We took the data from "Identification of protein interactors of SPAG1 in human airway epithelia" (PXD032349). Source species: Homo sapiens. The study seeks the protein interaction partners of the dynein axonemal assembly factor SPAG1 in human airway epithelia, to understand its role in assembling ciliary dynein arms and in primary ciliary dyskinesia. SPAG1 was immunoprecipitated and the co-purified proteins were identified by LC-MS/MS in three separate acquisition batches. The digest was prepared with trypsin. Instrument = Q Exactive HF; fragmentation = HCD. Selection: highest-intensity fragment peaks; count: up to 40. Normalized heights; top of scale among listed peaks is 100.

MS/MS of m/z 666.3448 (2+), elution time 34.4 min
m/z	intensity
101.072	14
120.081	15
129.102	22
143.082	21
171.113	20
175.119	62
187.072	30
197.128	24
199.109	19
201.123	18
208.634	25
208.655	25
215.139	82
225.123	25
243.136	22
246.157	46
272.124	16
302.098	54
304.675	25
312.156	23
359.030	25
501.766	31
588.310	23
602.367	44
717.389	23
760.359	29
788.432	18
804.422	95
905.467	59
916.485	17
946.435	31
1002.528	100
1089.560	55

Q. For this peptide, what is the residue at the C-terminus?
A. R = arginine.

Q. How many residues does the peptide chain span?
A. Number of residues: 12.

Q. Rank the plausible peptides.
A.
1) ELSPTSDTNLVR	very high

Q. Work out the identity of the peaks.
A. 175.12 = y1; 602.37 = y5; 717.39 = y6; 804.42 = y7; 905.47 = y8; 1002.53 = y9; 501.77 = y9^2; 1089.56 = y10; 243.14 = b2; 225.12 = b2-H2O; 312.16 = b3-H2O; 215.14 = a2; 171.11 = int. PT-CO; 199.11 = int. PT; 201.12 = int. LS

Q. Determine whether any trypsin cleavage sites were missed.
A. Zero missed sites.

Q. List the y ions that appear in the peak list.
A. y1, y5, y6, y7, y8, y9 and y10.